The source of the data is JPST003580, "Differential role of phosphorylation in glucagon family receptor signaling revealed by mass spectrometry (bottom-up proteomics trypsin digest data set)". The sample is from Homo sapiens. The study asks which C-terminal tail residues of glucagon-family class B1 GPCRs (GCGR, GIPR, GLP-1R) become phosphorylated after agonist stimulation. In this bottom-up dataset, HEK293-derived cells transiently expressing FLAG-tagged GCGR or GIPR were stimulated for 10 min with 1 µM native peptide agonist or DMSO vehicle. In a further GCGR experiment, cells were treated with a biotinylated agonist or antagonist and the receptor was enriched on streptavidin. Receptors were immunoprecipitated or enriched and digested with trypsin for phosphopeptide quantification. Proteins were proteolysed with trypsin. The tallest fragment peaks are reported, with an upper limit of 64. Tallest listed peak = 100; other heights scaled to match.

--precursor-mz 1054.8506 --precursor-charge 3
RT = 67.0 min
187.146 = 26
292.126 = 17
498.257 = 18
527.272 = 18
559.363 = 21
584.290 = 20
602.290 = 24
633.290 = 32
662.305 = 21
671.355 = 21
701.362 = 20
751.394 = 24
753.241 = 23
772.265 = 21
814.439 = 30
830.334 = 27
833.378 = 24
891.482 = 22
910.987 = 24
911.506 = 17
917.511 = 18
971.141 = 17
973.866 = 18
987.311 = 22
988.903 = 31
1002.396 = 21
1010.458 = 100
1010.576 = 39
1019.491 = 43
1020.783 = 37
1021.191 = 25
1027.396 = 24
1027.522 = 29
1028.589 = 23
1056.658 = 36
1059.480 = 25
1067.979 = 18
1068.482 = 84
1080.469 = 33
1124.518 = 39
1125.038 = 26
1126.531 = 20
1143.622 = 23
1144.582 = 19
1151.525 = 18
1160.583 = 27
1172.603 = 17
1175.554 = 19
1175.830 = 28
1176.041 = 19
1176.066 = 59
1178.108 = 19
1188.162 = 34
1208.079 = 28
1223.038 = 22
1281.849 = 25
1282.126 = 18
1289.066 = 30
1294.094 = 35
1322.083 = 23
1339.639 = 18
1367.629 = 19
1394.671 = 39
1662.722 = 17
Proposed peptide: TLC[Carbamidomethyl]VAGVLTIDPPYGPENC[Carbamidomethyl]SSSNEIILSR [90%]
Calculated monoisotopic mass: 3161.5373 Da | Cleavages seen: 7 of 28 | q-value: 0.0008 | Source protein: Gem-associated protein 6 (GEMIN6, Q8WXD5)
Peaks accounted for:
1010.458: y18++
1067.979: y19++ +D
1124.518: y20++ +I
1394.671: y26++
602.290: b6
701.362: b7 +V
814.439: b8 +L
1028.589: b10 +TI
1143.622: b11 +D
1059.480: y19-NH3++
527.272: b5-H2O
584.290: b6-H2O
1010.576: b10-H2O
187.146: a2